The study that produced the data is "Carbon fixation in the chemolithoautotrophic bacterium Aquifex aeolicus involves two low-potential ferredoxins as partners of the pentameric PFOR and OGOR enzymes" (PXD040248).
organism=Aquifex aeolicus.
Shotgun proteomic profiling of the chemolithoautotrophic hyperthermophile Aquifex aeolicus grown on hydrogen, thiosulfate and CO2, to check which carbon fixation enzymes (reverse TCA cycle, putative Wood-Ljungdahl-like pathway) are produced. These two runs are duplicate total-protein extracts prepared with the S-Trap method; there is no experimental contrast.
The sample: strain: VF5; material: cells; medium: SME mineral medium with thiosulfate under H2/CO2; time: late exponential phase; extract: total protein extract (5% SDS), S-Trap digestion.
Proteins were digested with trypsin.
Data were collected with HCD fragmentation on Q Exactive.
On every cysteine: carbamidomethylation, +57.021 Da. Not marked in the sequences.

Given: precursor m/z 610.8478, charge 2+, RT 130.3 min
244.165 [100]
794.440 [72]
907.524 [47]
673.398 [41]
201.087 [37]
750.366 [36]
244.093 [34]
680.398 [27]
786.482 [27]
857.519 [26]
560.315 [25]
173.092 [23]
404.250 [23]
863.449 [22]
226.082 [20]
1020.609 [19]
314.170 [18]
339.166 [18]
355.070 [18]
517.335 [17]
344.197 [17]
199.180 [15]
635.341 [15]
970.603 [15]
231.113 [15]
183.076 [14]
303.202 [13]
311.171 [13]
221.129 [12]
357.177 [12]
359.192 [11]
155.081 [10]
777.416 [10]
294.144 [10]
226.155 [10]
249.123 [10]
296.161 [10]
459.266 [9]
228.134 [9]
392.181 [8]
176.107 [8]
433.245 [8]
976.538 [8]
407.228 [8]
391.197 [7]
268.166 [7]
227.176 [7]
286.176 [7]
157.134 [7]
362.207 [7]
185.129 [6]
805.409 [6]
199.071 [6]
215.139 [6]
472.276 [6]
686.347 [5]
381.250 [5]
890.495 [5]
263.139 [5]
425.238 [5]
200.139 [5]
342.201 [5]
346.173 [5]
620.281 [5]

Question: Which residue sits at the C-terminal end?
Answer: Lysine, i.e. K.

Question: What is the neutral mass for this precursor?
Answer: 1219.681 Da, obtained as 2 × (m/z − 1.00728).

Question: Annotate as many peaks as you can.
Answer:
mz,ion
303.202,y3
404.250,y4
517.335,y5
680.398,y6
794.440,y7
907.524,y8
1020.609,y9
201.087,b2
314.170,b3
777.416,y7-17
890.495,y8-17
183.076,b2-18
296.161,b3-18
686.347,b6-18
173.092,a2
286.176,a3
391.197,internal LNY

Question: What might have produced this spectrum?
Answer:
- EALLNYLTGVK - 99%
Probable second peptide in the scan: FTLAILTVQGR (2+, m/z 609.86): b2 249.123, b3 362.207, b4 433.245, y4 459.266, y5 560.315, y6 673.398, y7 786.482, y8 857.519, y9 970.603